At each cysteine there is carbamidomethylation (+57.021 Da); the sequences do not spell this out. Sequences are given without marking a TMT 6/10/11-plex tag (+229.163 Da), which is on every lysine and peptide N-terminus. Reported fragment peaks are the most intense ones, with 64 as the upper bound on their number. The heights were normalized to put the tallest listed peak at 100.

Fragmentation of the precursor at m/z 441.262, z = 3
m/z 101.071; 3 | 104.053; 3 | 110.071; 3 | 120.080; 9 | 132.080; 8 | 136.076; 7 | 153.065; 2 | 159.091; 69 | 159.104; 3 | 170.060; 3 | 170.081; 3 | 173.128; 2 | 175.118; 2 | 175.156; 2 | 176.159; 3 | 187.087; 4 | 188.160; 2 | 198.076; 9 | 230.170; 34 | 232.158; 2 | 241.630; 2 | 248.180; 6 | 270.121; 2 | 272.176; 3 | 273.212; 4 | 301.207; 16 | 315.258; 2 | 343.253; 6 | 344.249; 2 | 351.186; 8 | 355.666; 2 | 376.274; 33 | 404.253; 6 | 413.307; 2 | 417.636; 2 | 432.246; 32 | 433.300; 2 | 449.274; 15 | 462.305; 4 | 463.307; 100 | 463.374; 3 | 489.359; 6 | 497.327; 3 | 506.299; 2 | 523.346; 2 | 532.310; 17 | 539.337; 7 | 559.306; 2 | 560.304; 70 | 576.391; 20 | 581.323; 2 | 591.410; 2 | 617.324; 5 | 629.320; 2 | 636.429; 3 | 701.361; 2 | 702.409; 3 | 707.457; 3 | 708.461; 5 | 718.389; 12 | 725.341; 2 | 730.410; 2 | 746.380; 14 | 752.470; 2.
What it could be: {"AMQWISK": "95%"}
Modified residues: only the fixed ones
Elemental formula: C55[13C]8H102N12[15N]2O14S
Theoretical neutral mass: 1320.7630 Da
Share of listed intensity explained: 71%
Cleavages seen: 6 of 6
Protein: ATP-dependent 6-phosphofructokinase (PFKP, A0A8V0XHN0)
Species: Gallus gallus
Measured neutral mass: 1320.764 Da
Residues whose order the peaks leave open: none
Assigned peaks: y2 at 463.307 | b3 at 560.304 | imm. W at 159.091 | tag ion at 230.170 | y1 at 376.274 | b2 at 432.246 | y3 at 576.391 | a3 at 532.310 | b1 at 301.207 | b4 at 746.380 | a4 at 718.389 | a2 at 404.253 | a1 at 273.212 | imm. M at 104.053 | imm. Q at 101.071 | y2++ at 232.158

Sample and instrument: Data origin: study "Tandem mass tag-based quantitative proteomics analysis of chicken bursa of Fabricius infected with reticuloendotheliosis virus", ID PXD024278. The material is from Gallus gallus. Bursa ground in liquid nitrogen, TCA/acetone precipitation, SDS lysis, trypsin digestion, TMT labelling and pooling, high-pH reversed-phase fractionation into 6 fractions; nanoLC (EASY-nLC 1000) Q Exactive Plus DDA. Sample conditions: strain: specific-pathogen-free chicken; material: bursa of Fabricius; fraction: 5. Protein digestion was performed with trypsin. These are HCD spectra acquired on Q Exactive Plus.